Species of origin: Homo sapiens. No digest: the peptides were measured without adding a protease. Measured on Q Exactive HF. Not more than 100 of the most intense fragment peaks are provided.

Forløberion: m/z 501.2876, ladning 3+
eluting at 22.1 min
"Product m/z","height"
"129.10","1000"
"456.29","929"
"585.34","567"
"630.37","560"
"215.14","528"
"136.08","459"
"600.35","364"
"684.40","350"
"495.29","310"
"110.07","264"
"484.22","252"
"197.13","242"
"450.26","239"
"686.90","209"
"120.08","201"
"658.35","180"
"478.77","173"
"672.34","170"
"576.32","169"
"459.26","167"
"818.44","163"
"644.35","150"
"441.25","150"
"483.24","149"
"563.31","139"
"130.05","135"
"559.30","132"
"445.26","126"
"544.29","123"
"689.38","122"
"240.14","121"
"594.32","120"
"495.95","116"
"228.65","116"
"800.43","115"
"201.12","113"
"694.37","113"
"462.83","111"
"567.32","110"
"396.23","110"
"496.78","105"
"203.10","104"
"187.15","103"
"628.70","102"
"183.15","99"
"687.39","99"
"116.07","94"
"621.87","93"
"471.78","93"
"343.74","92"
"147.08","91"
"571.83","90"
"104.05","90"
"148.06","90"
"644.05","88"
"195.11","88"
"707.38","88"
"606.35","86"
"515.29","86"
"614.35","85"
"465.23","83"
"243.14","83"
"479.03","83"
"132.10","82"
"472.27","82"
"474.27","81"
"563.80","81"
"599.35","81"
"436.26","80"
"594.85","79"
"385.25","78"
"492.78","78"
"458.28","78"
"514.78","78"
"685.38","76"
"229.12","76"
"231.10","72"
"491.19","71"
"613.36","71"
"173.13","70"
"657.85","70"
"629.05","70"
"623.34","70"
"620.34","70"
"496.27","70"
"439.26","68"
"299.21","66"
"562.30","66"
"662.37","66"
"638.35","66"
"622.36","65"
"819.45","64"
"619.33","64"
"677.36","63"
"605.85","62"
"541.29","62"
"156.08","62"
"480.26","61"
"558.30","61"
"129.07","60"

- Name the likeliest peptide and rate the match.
  ELYRQKVEPLRA (prob. 99%)

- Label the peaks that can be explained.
  136.08 imm(Y)
215.14 a2
228.65 y4^2+
243.14 b2
439.26 y4-17
450.26 b7-18^2+
456.29 y4
459.26 b7^2+
495.29 prec-18^3+
514.78 b8-18^2+
515.29 b8-18^2+ isotope
544.29 b4-18
562.30 b4
563.31 b9-18^2+
563.80 b9-17^2+
567.32 y5-18
576.32 internal YRQK
585.34 y5
620.34 b10-17^2+
630.37 y10^2+
672.34 b5-18
684.40 y6
686.90 y11^2+
800.43 b6-18

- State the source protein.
  Apolipoprotein A-I (APOA1, P02647), residues 137 to 148.

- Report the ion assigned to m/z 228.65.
  The ion y4^2+ accounts for m/z 228.65: the last 4 residues (PLRA), charge 2+.